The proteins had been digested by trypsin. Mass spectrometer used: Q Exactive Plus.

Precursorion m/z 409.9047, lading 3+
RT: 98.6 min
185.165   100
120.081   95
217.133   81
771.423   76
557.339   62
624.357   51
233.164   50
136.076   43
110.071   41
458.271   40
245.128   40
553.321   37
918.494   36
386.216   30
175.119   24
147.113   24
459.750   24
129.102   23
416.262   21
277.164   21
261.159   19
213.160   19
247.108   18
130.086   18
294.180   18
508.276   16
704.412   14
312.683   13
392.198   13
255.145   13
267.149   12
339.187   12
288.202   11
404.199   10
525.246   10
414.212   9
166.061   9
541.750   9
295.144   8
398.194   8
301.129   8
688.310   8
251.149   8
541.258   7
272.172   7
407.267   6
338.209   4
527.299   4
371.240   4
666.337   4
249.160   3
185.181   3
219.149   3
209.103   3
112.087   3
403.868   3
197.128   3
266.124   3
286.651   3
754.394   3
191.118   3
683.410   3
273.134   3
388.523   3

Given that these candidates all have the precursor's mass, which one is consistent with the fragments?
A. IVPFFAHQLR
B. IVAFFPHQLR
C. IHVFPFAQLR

(A)
Matched ions (b and y): 14 for A, 8 for B and 5 for C.

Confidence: 99%
Interpreted peaks: 175.119 (y1 +R), 288.202 (y2 +L), 416.262 (y3 +Q), 553.321 (y4 +H), 277.164 (y4 2+), 624.357 (y5 +A), 312.683 (y5 2+), 771.423 (y6 +F), 386.216 (y6 2+), 918.494 (y7 +F), 459.750 (y7 2+), 508.276 (y8 2+ +P), 339.187 (y8 3+), 213.160 (b2 +IV), 527.299 (b9 2+), 754.394 (y6-NH3), 185.165 (a2), 197.128 (VP internal), 209.103 (AH internal), 217.133 (PF-CO internal), 245.128 (PF internal), 266.124 (HQ internal), 267.149 (FF-CO internal), 295.144 (FF internal), 392.198 (PFF internal), 110.071 (immonium H), 112.087 (immonium R-NH3), 120.081 (immonium F)